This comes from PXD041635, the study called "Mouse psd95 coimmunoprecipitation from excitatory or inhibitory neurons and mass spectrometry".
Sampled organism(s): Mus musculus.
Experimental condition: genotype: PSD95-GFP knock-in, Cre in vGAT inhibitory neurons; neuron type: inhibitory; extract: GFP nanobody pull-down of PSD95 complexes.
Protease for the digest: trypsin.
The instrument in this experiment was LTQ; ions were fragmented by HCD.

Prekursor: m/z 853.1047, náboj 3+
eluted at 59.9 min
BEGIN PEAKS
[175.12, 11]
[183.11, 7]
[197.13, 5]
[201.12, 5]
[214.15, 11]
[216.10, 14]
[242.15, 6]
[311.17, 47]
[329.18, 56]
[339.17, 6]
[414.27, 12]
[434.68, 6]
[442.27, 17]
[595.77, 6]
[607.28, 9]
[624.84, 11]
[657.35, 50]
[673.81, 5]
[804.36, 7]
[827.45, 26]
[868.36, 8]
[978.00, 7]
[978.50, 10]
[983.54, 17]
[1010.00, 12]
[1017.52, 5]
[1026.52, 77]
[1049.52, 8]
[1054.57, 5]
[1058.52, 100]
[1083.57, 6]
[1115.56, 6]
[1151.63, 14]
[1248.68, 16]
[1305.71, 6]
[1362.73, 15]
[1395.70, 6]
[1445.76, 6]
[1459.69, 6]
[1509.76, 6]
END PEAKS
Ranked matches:
#1 LSQLPPTSSHM(+15.99)GGPPAGVGLPWAQR: very strong, 99%
Mods: oxidation on M11; Molecular formula: C113H177N33O33S; Calculated monoisotopic mass: 2556.2907 Da; Organism: Mus musculus; Observed mass: 2556.292 Da
Fragment assignments: 175.12 [y1] | 183.11 [b2-18] | 201.12 [b2] | 214.15 [internal QL-28] | 216.10 [internal SQ] | 242.15 [internal QL] | 311.17 [b3-18] | 329.18 [b3] | 414.27 [a4] | 442.27 [b4] | 607.28 [internal PPTSSH] | 624.84 [y12(2+)] | 657.35 [y5] | 827.45 [y7] | 978.00 [y20-64(2+)] | 978.50 [y20-64(2+) M+1] | 983.54 [y9] | 1010.00 [y20(2+)] | 1026.52 [y21-64(2+)] | 1049.52 [y21-18(2+)] | 1054.57 [y10] | 1058.52 [y21(2+)] | 1151.63 [y11] | 1248.68 [y12] | 1305.71 [y13] | 1362.73 [y14] | 1445.76 [y15-64] | 1509.76 [y15]